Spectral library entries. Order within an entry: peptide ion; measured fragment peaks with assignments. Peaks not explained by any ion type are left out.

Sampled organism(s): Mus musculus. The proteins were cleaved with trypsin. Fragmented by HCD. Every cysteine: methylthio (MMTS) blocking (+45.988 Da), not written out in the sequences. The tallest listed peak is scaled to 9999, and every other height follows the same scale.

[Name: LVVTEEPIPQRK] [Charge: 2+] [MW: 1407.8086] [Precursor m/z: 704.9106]
#peak_mz;I;label
147.113;828;y1
173.128;246;VT-28 internal
185.165;4167;a2
201.123;976;VT internal
213.160;5734;b2
226.119;216;PQ internal
231.097;658;TE internal
259.092;462;EE internal
303.214;266;y2
312.155;639;VTE-18 internal
312.228;1159;b3
330.166;519;VTE internal
360.140;981;TEE internal
395.266;494;b4-18
413.275;814;b4
459.210;779;VTEE internal
498.779;218;y8^2
524.308;589;b5-18
528.325;4403;y4
542.318;531;b5
549.301;1521;y9^2
589.829;242;y10-18^2
590.325;585;y10-17^2
598.835;2670;y10^2
648.371;538;y11^2
671.361;578;b6
738.462;9999;y6
849.493;421;y7-18
867.503;2930;y7
996.547;2865;y8
1097.595;5355;y9
1196.662;3653;y10
//
Reliability: 0.99